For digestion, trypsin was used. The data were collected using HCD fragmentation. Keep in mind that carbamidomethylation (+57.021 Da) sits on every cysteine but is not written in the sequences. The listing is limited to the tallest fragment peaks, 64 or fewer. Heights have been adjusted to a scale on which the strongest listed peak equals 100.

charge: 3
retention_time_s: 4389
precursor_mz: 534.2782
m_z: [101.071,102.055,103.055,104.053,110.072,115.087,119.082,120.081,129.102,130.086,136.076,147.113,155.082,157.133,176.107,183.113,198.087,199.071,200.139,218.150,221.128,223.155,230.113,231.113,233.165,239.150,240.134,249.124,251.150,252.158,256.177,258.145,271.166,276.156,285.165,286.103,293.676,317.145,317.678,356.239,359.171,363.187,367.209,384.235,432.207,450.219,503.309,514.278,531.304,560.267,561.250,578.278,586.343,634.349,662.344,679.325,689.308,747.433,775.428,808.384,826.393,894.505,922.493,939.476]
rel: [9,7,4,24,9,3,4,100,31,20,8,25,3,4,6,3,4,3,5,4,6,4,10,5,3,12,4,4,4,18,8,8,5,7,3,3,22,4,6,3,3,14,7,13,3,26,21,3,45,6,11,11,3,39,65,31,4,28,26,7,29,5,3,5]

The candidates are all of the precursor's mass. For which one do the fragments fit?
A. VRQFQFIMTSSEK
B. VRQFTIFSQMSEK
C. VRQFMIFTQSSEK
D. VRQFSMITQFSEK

C.

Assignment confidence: secure, 99%
Ions assigned:
| m/z | ion |
|---|---|
| 101.071 | Imm-Q |
| 102.055 | Imm-E |
| 104.053 | Imm-M |
| 120.081 | b2-NH3^2+ |
| 129.102 | y1-H2O |
| 130.086 | y1-NH3 |
| 147.113 | y1 |
| 221.128 | int(FT-CO) |
| 230.113 | int(TQ) |
| 231.113 | int(FT-H2O) |
| 239.150 | b2-NH3 |
| 249.124 | int(FT) |
| 256.177 | b2 |
| 258.145 | y2-H2O |
| 276.156 | y2 |
| 285.165 | int(RQ) |
| 317.145 | int(TQS) |
| 356.239 | a3 |
| 363.187 | y3 |
| 367.209 | b3-NH3 |
| 384.235 | b3 |
| 432.207 | y4-H2O |
| 450.219 | y4 |
| 503.309 | a4 |
| 514.278 | b4-NH3 |
| 531.304 | b4 |
| 560.267 | y5-H2O |
| 561.250 | y5-NH3 |
| 578.278 | y5 |
| 634.349 | a5 |
| 662.344 | b5 |
| 679.325 | y6 |
| 747.433 | a6 |
| 775.428 | b6 |
| 808.384 | y7-H2O |
| 826.393 | y7 |
| 894.505 | a7 |
| 922.493 | b7 |
| 939.476 | y8 |